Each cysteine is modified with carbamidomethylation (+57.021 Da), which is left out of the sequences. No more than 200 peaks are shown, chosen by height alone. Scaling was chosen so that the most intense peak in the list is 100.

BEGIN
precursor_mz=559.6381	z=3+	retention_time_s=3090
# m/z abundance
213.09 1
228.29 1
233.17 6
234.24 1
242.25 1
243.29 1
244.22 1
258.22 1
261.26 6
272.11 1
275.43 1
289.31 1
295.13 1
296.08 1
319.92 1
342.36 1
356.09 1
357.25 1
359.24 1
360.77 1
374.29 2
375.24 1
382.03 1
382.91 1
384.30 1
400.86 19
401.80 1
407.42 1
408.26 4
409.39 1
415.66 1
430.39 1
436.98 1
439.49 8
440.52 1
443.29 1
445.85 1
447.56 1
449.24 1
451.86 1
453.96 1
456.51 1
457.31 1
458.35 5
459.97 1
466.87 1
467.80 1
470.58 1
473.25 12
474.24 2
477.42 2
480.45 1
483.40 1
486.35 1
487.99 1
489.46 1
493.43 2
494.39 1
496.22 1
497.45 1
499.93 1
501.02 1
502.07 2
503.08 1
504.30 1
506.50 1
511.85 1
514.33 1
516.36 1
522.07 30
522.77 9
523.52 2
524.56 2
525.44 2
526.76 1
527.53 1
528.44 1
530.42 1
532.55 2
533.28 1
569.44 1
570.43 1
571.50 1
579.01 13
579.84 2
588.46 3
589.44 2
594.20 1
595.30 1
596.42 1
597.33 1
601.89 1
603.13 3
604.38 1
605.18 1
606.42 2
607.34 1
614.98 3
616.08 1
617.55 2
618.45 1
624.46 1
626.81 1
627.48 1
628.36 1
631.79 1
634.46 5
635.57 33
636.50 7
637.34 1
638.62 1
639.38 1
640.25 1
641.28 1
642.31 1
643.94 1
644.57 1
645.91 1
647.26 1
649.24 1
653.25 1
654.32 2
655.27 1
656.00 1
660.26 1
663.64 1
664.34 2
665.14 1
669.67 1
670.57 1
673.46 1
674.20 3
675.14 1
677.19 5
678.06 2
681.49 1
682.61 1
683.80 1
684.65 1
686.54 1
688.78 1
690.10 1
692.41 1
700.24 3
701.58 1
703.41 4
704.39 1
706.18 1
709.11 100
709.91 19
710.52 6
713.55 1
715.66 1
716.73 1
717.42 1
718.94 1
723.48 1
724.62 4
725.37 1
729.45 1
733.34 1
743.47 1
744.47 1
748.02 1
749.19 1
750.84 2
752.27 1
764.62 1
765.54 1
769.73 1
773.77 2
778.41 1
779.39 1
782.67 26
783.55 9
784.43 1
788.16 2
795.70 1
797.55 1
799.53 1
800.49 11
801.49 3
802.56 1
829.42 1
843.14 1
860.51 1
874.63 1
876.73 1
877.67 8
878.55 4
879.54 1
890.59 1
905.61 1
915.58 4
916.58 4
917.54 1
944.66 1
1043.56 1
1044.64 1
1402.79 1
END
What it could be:
1. IFM(+15.99)LLKDPDDVVQK, probability 0.99
Molecular formula: C76H125N17O23S
Calculated mass: 1675.8855 Da
Mass error: +4.2 ppm
Share of listed intensity explained: 58%
Bond coverage: 11 of 13
Measured neutral mass: 1675.892 Da
Stretches of unproven order: V12-K14
Identified fragments: 233.17 is a2+, 261.26 is b2+, 374.29 is y3+, 375.24 is y3+ M+1, 400.86 is y7++, 408.26 is b3+, 409.39 is b3+ M+1, 439.49 is b7++, 458.35 is y8++, 473.25 is y4+ or y12+++, 522.07 is y13+++ or y9++, 579.01 is y10++, 588.46 is y5+, 603.13 is b10++, 634.46 is b5+, 635.57 is y11++, 703.41 is y6+, 704.39 is y6+ M+1, 709.11 is y12++, 782.67 is y13++, 800.49 is y7+, 801.49 is y7+ M+1, 877.67 is b7+, 878.55 is b7+ M+1, 915.58 is y8+

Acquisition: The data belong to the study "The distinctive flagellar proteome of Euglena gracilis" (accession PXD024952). Sample organism: Euglena gracilis. Recorded for this sample: strain: Z1; medium: Hutner's medium; material: flagellar fraction. Enzyme: trypsin. Instrument used: LTQ Orbitrap Velos. Fragmentation used: CID. Low-resolution MS/MS; allow 0.5 m/z on fragment masses.